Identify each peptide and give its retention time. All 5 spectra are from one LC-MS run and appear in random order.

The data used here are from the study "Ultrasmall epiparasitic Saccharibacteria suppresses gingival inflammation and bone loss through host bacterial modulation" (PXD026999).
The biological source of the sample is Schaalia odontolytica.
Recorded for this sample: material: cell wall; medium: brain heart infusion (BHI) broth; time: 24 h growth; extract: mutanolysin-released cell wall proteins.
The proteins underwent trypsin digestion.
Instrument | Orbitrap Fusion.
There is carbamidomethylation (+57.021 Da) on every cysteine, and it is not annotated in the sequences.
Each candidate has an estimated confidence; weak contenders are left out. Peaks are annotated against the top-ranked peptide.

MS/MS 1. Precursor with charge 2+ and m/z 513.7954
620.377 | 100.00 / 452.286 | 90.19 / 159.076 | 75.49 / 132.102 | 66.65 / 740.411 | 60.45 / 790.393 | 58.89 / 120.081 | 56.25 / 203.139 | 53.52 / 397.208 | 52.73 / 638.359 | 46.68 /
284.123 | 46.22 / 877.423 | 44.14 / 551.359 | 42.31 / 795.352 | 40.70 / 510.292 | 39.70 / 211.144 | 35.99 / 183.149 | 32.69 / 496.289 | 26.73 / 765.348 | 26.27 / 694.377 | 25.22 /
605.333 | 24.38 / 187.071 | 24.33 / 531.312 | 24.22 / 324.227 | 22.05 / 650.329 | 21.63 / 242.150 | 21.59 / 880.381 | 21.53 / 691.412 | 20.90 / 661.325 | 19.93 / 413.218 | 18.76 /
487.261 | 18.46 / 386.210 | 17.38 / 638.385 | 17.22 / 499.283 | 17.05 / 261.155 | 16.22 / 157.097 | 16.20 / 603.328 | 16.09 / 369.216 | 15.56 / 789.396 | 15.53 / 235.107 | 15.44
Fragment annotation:
ion	m/z
y1+	132.102
a2+	159.076
b2+	187.071
y2+	203.139
b3+	284.123
internal-PII	324.227
b4+	397.208
internal-PIIQ	452.286
y5-H2O+	499.283
b5+	510.292
internal-PIIQVS	638.385
Candidate: DAPIIQVSAL
Posterior probability: 0.99
RT: 141.2 min

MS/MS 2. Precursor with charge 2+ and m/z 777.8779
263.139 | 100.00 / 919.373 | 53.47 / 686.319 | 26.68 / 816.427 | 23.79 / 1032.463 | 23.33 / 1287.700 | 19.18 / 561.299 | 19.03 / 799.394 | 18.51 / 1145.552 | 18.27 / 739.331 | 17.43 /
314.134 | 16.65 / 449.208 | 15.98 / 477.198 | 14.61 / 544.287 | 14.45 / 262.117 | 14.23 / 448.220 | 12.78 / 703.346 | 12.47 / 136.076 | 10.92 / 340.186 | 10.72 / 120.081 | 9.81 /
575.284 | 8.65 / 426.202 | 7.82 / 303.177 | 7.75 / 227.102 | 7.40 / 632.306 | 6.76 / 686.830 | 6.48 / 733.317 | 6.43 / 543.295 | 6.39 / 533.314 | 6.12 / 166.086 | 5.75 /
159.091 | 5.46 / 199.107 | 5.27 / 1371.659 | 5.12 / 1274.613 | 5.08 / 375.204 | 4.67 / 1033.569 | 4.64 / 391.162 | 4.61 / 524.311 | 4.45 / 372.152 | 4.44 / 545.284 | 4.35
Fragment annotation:
ion	m/z
imm(F)	120.081
imm(Y)	136.076
y1+	166.086
internal-PT	199.107
internal-FN	262.117
y2+	263.139
internal-PTD	314.134
internal-NEQ	372.152
internal-IFN	375.204
internal-FNE	391.162
y3+	426.202
internal-PTDY	477.198
b5+	575.284
b6-NH3+	686.319
b6+	703.346
y6+	739.331
b7-NH3+	799.394
b7+	816.427
b11-H2O+	1274.613
b12-H2O+	1371.659
Candidate: AIFNEQLPTDYPF
Posterior probability: 0.99
RT: 158.5 min

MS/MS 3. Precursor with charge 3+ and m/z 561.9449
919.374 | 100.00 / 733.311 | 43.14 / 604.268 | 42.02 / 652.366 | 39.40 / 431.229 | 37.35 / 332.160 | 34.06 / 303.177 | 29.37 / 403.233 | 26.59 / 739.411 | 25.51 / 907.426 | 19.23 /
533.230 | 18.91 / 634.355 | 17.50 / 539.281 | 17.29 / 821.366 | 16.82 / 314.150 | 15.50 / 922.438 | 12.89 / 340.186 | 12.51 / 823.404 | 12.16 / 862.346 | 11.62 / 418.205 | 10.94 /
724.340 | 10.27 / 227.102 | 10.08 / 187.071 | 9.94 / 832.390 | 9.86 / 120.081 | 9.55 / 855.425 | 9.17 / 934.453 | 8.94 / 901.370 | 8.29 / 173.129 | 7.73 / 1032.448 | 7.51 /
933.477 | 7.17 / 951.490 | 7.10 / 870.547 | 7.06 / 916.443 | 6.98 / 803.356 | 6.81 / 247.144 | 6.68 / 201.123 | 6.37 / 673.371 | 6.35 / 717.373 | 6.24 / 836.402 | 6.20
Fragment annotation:
ion	m/z
internal-GE	187.071
internal-PE	227.102
y2+	303.177
internal-PEL	340.186
y3+	418.205
y4+	533.230
b5+	539.281
y5+	604.268
b6-H2O+	634.355
b6+	652.366
y6+	733.311
y7+	862.346
y8-H2O+	901.370
y8+	919.374
y9+	1032.448
Candidate: QIAPELIGEEADDQR
Posterior probability: 0.99
RT: 150.2 min

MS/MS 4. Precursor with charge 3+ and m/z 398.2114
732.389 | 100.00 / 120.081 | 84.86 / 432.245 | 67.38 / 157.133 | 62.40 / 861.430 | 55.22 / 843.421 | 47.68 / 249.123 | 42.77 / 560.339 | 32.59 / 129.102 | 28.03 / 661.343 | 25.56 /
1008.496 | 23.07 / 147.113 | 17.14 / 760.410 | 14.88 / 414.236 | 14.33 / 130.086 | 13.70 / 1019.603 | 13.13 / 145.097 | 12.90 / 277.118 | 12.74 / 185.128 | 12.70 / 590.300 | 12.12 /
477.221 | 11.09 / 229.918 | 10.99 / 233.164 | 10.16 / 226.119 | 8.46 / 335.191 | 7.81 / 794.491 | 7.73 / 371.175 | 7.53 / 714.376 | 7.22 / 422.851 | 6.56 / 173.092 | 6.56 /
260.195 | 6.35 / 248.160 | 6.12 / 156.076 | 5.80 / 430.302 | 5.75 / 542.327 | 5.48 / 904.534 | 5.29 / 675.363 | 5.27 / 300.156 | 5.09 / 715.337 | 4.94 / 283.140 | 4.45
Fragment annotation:
ion	m/z
imm(F)	120.081
y1-H2O+	129.102
y1-NH3+	130.086
y1+	147.113
a2+	157.133
b2+	185.128
y2+	248.160
internal-FE-CO	249.123
internal-FE	277.118
y3+	335.191
y4-H2O+	414.236
y4+	432.245
y5-H2O+	542.327
y5+	560.339
y6+	675.363
y7-H2O+	714.376
y7+	732.389
y8-H2O+	843.421
y8+	861.430
y9+	1008.496
Candidate: ALFEGDKPSTK
Posterior probability: 0.99
RT: 157.7 min

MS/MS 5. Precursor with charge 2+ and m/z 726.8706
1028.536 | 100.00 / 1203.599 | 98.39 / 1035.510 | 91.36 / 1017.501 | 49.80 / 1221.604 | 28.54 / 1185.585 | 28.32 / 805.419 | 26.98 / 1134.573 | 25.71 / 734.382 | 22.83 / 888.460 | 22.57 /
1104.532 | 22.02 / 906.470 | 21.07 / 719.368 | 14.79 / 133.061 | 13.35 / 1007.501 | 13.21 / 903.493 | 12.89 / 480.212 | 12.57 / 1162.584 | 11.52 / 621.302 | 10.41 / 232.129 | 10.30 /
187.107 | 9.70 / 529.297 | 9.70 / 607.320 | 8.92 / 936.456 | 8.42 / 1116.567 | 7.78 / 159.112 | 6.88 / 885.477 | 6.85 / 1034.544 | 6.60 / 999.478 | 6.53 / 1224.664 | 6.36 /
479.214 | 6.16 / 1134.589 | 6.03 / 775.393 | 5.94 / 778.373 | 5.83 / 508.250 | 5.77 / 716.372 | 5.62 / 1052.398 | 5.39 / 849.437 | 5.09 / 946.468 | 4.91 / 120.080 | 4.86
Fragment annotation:
ion	m/z
y1+	133.061
internal-VS-CO	159.112
internal-VS	187.107
y2+	232.129
b6+	621.302
b7-H2O+	716.372
b7+	734.382
b8+	805.419
b9-H2O+	888.460
b9+	906.470
b10-H2O+	1017.501
b10+	1035.510
b11-H2O+	1116.567
b11+	1134.573
b12-H2O+	1203.599
b12+	1221.604
Candidate: VGTPHEIATEVSVN
Posterior probability: 0.99
RT: 143.8 min